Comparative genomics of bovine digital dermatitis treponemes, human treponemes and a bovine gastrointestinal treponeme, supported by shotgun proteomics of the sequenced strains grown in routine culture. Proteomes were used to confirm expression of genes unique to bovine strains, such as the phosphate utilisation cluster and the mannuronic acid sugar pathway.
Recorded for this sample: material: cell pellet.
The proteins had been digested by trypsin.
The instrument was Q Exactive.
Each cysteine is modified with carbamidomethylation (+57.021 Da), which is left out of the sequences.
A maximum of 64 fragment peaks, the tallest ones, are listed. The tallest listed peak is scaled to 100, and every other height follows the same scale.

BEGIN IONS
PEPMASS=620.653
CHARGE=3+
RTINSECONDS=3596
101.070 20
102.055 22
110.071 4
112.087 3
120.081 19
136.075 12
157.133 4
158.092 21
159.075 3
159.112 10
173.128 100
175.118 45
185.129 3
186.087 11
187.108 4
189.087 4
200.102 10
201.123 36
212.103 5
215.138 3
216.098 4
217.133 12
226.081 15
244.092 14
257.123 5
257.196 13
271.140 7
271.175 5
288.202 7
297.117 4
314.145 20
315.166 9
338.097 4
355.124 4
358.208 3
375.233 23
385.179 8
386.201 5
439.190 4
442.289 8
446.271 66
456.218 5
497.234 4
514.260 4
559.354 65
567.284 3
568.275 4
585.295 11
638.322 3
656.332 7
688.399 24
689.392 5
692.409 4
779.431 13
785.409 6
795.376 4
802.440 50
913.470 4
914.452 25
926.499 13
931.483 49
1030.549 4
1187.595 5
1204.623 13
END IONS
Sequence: TVNAQAASSVENELASIR
Chance of being right: 0.99
Formula: C76H130N24O30 | Explained intensity: 84% | Bonds covered: 15 of 17 | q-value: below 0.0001 | From protein: HAMP domain-containing protein (HMPREF9195_01860, A0AA87TEF3) | Precursor neutral mass: 1858.937 Da | Residues whose order the peaks leave open: T1-V2
Explained peaks:
immonium Q: 101.070
immonium E: 102.055
immonium R-NH3: 112.087
internal LA-CO: 157.133
y1-NH3: 158.092
internal AS: 159.075
internal SV-CO: 159.112
a2: 173.128
y1: 175.118
internal LA: 185.129
internal NA: 186.087
internal SV: 187.108
internal AQ: 200.102
b2: 201.123
internal EN-CO: 216.098
internal EN-H2O: 226.081
internal EN: 244.092
internal AQA: 271.140
y2-NH3: 271.175
y2: 288.202
internal NAQ: 314.145
b3: 315.166
y3-NH3: 358.208
y3: 375.233
internal NAQA: 385.179
b4: 386.201
y4: 446.271
b5-NH3: 497.234
b5: 514.260
y5: 559.354
b6-H2O: 567.284
b6-NH3: 568.275
b6: 585.295
y12++: 638.322
b7: 656.332
y6: 688.399
y7-NH3: 785.409
y7: 802.440
y8-H2O: 913.470
y8-NH3: 914.452
y8: 931.483
y9: 1030.549
y11-NH3: 1187.595
y11: 1204.623